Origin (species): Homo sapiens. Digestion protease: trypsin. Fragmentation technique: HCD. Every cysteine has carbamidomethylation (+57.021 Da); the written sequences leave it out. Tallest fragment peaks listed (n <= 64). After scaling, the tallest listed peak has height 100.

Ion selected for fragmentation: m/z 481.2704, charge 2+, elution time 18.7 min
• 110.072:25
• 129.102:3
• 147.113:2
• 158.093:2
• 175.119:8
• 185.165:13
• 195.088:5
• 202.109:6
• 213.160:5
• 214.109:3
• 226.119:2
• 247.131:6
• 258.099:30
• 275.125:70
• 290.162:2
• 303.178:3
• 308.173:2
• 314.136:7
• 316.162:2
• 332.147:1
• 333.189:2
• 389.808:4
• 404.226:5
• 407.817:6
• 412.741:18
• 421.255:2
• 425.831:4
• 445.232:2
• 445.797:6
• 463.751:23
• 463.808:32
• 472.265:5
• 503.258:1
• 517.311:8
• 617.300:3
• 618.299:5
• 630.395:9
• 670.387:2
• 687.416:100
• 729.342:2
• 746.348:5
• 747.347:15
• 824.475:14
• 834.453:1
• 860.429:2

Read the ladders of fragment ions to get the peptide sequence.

The precursor is at m/z 481.2704, its charge is 2+, and its neutral mass is 960.526 Da.

Starting from water plus a proton (19.018), the y series reads from the C-terminus:
y1 175.119: +156.101 = R
y3 333.189: +158.070 = possibly A + S, or G + T
y4 404.226: +71.037 = A
y5 517.311: +113.085 = L/I
y6 630.395: +113.084 = L/I
y7 687.416: +57.021 = G
y8 824.475: +137.059 = H
Subtract the last y ion from the whole peptide (MH+): 137.06 = H

b ions in order from the N-terminus, measured from a proton (1.007):
b2 275.125: +274.118 = maybe H + H
b3 332.147: +57.022 = G
b4 445.232: +113.085 = L/I

Sequence with mass gaps: HHGLLA(158.070 Da)R. Any L could be I.

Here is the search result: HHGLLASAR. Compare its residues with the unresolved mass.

- SA: calculated 158.069, observed 158.070
Its calculated mass is 960.525 Da, and the precursor gives 960.526.

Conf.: confident, 99%
Annotated peaks: 110.072 -> Imm-H, 158.093 -> y1-NH3, 175.119 -> y1, 195.088 -> internal HG, 247.131 -> a2, 275.125 -> b2, 308.173 -> internal HGL, 314.136 -> b3-H2O, 316.162 -> y3-NH3, 332.147 -> b3, 333.189 -> y3, 404.226 -> y4, 412.741 -> y8(2+), 421.255 -> internal HGLL, 445.232 -> b4, 472.265 -> p-H2O(2+), 517.311 -> y5, 630.395 -> y6, 670.387 -> y7-NH3, 687.416 -> y7, 824.475 -> y8